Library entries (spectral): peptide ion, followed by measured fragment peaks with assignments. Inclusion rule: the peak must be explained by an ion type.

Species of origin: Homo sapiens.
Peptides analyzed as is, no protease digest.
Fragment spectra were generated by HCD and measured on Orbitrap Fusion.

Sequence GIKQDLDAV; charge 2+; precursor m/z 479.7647
[84.044]=2 (immonium Q-NH3)
[84.081]=20 (immonium K-NH3)
[86.096]=100 (immonium L/I)
[88.039]=2 (immonium D)
[101.071]=3 (immonium Q)
[118.086]=37 (y_1+)
[143.118]=35 (a_2+)
[159.076]=6 (internal DA-CO)
[171.113]=10 (b_2+)
[187.071]=9 (internal DA)
[189.123]=23 (y_2+)
[244.093]=2 (internal QD)
[286.140]=2 (y_3-H2O+)
[304.150]=4 (y_3+)
[372.188]=5 (internal KQD)
[385.706]=6 (b_7++)
[421.225]=16 (b_8++)
[427.266]=3 (b_4+)
[470.758]=9 (p-H2O++)
[472.204]=3 (internal QDLD)
[485.272]=4 (internal IKQD)
[542.294]=6 (b_5+)
[655.377]=8 (b_6+)
[753.382]=3 (b_7-NH3+)
[770.403]=33 (b_7+)
[788.413]=16 (y_7+)
[823.427]=2 (b_8-H2O+)
[841.440]=25 (b_8+)
Confidence: near certain

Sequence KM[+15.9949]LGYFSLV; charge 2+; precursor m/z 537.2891
[84.081]=22 (immonium K-NH3)
[86.096]=100 (immonium L/I)
[118.086]=26 (y_1+)
[120.081]=28 (immonium F)
[136.076]=22 (immonium Y)
[173.128]=10 (internal SL-CO)
[201.123]=6 (internal SL)
[213.160]=4 (y_2-H2O+)
[231.170]=16 (y_2+)
[261.127]=4 (internal M[+15.9949]L)
[276.137]=2 (b_2+)
[318.148]=2 (internal M[+15.9949]LG)
[318.202]=3 (y_3+)
[389.221]=4 (b_3+)
[413.202]=10 (b_7-H2O++)
[422.207]=8 (b_7++)
[446.243]=3 (b_4+)
[465.269]=3 (y_4+)
[469.744]=32 (b_8-H2O++)
[478.749]=15 (b_8++)
[528.284]=10 (p-H2O++)
[545.308]=4 (b_5-CH4SO+)
[609.306]=18 (b_5+)
[692.376]=2 (b_6-CH4SO+)
[756.375]=17 (b_6+)
[779.409]=8 (b_7-CH4SO+)
[825.396]=31 (b_7-H2O+)
[843.406]=46 (b_7+)
[892.492]=4 (b_8-CH4SO+)
[956.490]=36 (b_8+)
Confidence: near certain

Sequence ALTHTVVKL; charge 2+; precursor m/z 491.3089
[84.080]=74 (immonium K-NH3)
[86.096]=100 (immonium L/I)
[110.071]=47 (immonium H)
[132.102]=18 (y_1+)
[157.133]=68 (a_2+)
[173.128]=7 (internal TV-CO)
[185.128]=26 (b_2+)
[201.123]=5 (internal TV)
[211.119]=5 (internal TH-CO)
[215.139]=4 (internal LT)
[221.102]=7 (internal TH-H2O)
[228.170]=8 (internal VK)
[239.114]=27 (internal TH)
[243.170]=5 (y_2-NH3+)
[260.197]=27 (y_2+)
[322.151]=14 (internal THT-H2O)
[340.161]=8 (internal THT)
[359.266]=6 (y_3+)
[399.247]=10 (y_7++)
[423.235]=7 (b_4+)
[425.761]=5 (b_8++)
[426.262]=5 (b_8++ isotope)
[437.250]=6 (internal HTVV)
[482.303]=17 (p-H2O++)
[496.291]=4 (a_5+)
[506.272]=14 (b_5-H2O+)
[524.283]=15 (b_5+)
[559.381]=8 (y_5+)
[605.341]=21 (b_6-H2O+)
[623.351]=17 (b_6+)
[696.441]=5 (y_6+)
[704.409]=13 (b_7-H2O+)
[722.418]=29 (b_7+)
[797.484]=16 (y_7+)
Confidence: near certain